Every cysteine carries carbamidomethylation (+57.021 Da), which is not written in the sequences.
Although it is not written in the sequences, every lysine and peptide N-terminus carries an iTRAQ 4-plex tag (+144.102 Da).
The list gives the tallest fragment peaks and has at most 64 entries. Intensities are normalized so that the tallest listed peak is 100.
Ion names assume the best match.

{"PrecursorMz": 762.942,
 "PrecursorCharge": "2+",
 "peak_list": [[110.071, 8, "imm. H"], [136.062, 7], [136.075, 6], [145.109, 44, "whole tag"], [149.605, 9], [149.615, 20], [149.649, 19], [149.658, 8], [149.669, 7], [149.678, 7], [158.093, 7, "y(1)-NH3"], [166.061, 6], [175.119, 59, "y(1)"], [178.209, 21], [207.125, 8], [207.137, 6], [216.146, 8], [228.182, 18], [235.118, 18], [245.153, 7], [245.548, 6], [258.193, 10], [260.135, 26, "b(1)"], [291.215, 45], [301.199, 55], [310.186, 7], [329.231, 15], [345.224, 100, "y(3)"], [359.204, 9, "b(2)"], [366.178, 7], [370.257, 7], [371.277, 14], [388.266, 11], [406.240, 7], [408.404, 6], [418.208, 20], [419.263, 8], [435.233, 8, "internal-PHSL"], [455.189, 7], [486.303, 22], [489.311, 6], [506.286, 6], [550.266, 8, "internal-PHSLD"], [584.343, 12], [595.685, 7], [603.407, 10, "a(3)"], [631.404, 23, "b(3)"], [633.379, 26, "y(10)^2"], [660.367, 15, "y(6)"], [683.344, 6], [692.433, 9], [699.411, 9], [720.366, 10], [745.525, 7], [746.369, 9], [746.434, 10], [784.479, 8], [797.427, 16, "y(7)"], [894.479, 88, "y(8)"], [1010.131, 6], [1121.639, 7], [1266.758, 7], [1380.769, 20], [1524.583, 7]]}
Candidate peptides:
* DVKPHSLDGLR, probability 99%
Explained intensity: 44%
Bonds covered: 7 of 10
Species: Mus musculus
Neutral mass: 1523.869 Da
Residues the ladder does not order: S6-D8, G9-L10

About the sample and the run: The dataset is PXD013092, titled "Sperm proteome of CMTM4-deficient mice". Taxonomy: Mus musculus. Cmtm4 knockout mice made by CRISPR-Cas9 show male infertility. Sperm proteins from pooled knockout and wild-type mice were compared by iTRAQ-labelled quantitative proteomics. Sample details: material: sperm; itraq mix: Cmtm4 knockout and wild type. The digesting enzyme was trypsin. Which instrument? Q Exactive.